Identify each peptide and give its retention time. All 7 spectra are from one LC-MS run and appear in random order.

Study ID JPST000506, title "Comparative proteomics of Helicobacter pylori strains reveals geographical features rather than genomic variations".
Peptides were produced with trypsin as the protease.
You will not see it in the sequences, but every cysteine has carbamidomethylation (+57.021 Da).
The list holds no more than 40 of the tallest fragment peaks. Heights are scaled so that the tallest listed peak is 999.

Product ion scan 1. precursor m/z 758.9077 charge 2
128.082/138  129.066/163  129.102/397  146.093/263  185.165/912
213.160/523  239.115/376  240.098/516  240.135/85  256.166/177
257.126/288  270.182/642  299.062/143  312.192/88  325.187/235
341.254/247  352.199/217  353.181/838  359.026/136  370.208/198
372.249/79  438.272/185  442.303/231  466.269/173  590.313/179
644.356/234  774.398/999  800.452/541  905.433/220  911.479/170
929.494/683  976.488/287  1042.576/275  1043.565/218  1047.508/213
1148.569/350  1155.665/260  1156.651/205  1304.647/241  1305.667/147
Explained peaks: 129.102 [y1-18], 185.165 [a2], 213.160 [b2], 256.166 [internal-VGV], 270.182 [b3], 590.313 [y6], 774.398 [y8], 905.433 [y9], 976.488 [y10], 1047.508 [y11], 1148.569 [y12], 1304.647 [y14]
Ranked matches: {"IVGVTAAMPSGTGLDK": "99%"}
Recorded at 40.3 min

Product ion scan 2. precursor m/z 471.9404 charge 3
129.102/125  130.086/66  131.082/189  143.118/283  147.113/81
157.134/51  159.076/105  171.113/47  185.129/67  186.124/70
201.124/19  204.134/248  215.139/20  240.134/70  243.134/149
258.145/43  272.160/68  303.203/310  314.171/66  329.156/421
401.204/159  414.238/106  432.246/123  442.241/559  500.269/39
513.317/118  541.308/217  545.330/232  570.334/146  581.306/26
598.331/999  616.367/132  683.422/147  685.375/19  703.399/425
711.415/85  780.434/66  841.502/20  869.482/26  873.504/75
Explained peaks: 129.102 [y1-18], 130.086 [y1-17], 131.082 [internal-SA-28], 143.118 [internal-GI-28], 147.113 [y1], 157.134 [internal-AL-28], 159.076 [internal-SA], 171.113 [internal-GI], 185.129 [internal-AL], 186.124 [y2-18], 201.124 [internal-IS], 204.134 [y2], 215.139 [internal-LE-28], 240.134 [internal-GIS-18], 243.134 [internal-LE], 258.145 [internal-GIS], 272.160 [internal-ISA], 303.203 [y3], 314.171 [internal-ALE], 329.156 [b3], 401.204 [internal-SALE], 414.238 [y4-18], 432.246 [y4], 442.241 [b4], 513.317 [a5], 541.308 [b5], 545.330 [y5], 570.334 [a6], 581.306 [b6-17], 598.331 [b6], 616.367 [y6], 683.422 [a7], 703.399 [y7], 711.415 [b7], 780.434 [b8-18], 869.482 [b9], 873.504 [y9]
Ranked matches: {"RGDLVGISALEVGK": "99%"}
Recorded at 58.9 min

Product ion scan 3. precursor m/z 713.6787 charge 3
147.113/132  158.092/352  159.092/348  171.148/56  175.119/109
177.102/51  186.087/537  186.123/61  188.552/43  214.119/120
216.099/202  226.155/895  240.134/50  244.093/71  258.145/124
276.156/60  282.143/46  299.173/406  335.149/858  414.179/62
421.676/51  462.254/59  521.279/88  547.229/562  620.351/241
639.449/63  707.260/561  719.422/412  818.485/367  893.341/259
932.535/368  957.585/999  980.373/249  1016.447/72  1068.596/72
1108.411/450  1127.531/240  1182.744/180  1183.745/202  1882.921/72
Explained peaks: 158.092 [y1-17], 159.092 [imm W], 175.119 [y1], 186.123 [internal-VN-28], 214.119 [internal-VN], 216.099 [internal-GAS], 299.173 [internal-QAV], 335.149 [y2], 521.279 [b5], 547.229 [y4], 620.351 [b6], 707.260 [y5], 719.422 [b7], 818.485 [b8], 893.341 [y6], 932.535 [b9], 980.373 [y7]
Ranked matches: {"IAHQAVVVNVGASWCPDCR": "99%"}
Recorded at 62.5 min

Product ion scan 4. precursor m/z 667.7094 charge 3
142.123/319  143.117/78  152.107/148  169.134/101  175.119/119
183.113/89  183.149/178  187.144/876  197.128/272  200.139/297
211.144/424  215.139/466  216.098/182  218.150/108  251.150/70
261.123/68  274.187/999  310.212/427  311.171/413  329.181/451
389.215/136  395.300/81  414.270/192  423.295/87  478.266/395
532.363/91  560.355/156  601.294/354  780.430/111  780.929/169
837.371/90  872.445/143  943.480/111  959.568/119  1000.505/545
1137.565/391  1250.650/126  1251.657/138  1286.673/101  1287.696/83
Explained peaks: 175.119 [y1], 183.149 [internal-IP-28], 187.144 [a2], 197.128 [b2-18], 211.144 [internal-IP], 215.139 [b2], 216.098 [internal-TN], 251.150 [internal-LH], 274.187 [y2], 310.212 [internal-PLV], 311.171 [b3-18], 329.181 [b3], 389.215 [y3], 423.295 [internal-IPLV], 560.355 [internal-PLVLH], 601.294 [y5], 780.430 [y15^2], 780.929 [y15^2 iso1], 872.445 [y8], 943.480 [y9], 1000.505 [y10], 1137.565 [y11], 1250.650 [y12], 1251.657 [y12 iso1]
Ranked matches: {"LTNIPLVLHGASAIPDDVR": "99%"}
Recorded at 113.3 min

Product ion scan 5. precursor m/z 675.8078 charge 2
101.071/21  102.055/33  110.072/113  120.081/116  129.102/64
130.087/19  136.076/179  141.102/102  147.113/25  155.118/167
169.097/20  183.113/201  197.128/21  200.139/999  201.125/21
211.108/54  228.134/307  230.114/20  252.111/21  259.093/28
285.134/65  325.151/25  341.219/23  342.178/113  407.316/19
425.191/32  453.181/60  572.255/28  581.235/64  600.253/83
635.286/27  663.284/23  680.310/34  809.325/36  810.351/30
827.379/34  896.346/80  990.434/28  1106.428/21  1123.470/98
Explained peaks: 110.072 [imm H], 120.081 [imm F], 136.076 [imm Y], 183.113 [internal-LS-18], 200.139 [a2], 201.125 [internal-LS], 211.108 [b2-17], 228.134 [b2], 252.111 [internal-NH], 285.134 [internal-HF], 325.151 [b3-17], 341.219 [internal-INL], 342.178 [b3], 453.181 [internal-SNNH], 581.235 [y4], 809.325 [y6], 896.346 [y7], 1123.470 [y9]
Ranked matches: {"NINLSNNHFYD": "99%"}
Recorded at 37.9 min

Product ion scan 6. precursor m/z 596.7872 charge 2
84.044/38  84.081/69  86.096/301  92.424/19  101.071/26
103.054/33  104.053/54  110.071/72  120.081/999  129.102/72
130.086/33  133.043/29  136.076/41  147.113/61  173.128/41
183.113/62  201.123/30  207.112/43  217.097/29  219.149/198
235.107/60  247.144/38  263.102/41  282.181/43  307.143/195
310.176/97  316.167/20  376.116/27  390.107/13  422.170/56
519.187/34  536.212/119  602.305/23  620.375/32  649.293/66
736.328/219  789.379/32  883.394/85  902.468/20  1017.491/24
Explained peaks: 84.044 [a1], 84.081 [imm K-17], 86.096 [imm L/I], 101.071 [imm Q], 120.081 [imm F], 129.102 [y1-18], 130.086 [y1-17], 133.043 [imm C(cam)], 147.113 [y1], 173.128 [internal-SI-28], 183.113 [a2], 201.123 [internal-SI], 207.112 [internal-FS-28], 217.097 [internal-FS-18], 219.149 [internal-VF-28], 235.107 [internal-FS], 247.144 [internal-VF], 282.181 [a3], 307.143 [y2], 310.176 [b3], 390.107 [internal-NDC], 422.170 [y3], 519.187 [y4-17], 536.212 [y4], 649.293 [y5], 736.328 [y6], 883.394 [y7]
Ranked matches: {"(pyro)-QVVFSINDCK": "99%"}
Recorded at 93.2 min

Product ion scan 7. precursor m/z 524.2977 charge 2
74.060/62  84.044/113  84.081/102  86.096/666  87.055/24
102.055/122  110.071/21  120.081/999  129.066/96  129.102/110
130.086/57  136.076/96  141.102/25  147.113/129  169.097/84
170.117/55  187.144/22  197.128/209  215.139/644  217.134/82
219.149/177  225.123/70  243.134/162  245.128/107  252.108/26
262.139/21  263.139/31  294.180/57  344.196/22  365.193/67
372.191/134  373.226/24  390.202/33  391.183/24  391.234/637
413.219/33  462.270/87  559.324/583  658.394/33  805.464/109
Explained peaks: 84.044 [imm E-18], 84.081 [imm K-17], 86.096 [imm L/I], 102.055 [a1], 120.081 [imm F], 129.102 [y1-18], 130.086 [y1-17], 141.102 [internal-PA-28], 147.113 [y1], 169.097 [internal-PA], 197.128 [internal-VP], 215.139 [a2], 217.134 [internal-PF-28], 225.123 [b2-18], 243.134 [b2], 245.128 [internal-PF], 294.180 [y2], 344.196 [internal-FVP], 372.191 [b3-18], 373.226 [y3-18], 390.202 [b3], 391.234 [y3], 413.219 [internal-PAPF], 462.270 [y4], 559.324 [y5], 658.394 [y6], 805.464 [y7]
Ranked matches: {"EIFVPAPFK": "99%"}
Recorded at 98.3 min